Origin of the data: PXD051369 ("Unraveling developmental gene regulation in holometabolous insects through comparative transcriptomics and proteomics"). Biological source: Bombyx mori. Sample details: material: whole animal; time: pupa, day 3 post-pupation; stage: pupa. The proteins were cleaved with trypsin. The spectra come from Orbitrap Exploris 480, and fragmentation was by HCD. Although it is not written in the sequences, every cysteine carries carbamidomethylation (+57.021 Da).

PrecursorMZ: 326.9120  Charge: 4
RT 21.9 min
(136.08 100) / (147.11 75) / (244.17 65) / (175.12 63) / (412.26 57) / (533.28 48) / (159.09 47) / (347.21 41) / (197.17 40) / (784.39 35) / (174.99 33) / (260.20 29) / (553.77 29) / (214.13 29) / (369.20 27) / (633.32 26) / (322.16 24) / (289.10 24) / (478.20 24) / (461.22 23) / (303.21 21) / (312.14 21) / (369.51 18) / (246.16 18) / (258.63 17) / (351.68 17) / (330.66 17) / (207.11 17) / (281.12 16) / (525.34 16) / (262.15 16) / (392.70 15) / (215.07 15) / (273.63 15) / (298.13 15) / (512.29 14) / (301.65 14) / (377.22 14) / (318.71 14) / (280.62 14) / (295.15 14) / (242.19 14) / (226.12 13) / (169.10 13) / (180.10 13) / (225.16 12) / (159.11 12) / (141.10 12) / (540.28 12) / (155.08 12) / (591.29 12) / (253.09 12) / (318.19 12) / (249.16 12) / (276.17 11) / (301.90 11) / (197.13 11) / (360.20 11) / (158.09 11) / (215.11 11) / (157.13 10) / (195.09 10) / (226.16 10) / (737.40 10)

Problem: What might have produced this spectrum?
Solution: TPGGAHGGHWTAR
Posterior probability: 99%
Other contenders: n/a

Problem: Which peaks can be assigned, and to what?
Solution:
y1	175.12
y2	246.16
y3	347.21
y4	533.28
y7	784.39
y7^2	392.70
y8^2	461.22
y11^2	553.77
y11^3	369.51
y12^4	301.65
y1-NH3	158.09
y4-NH3^2	258.63
imm. W	159.09
y12^4 iso1	301.90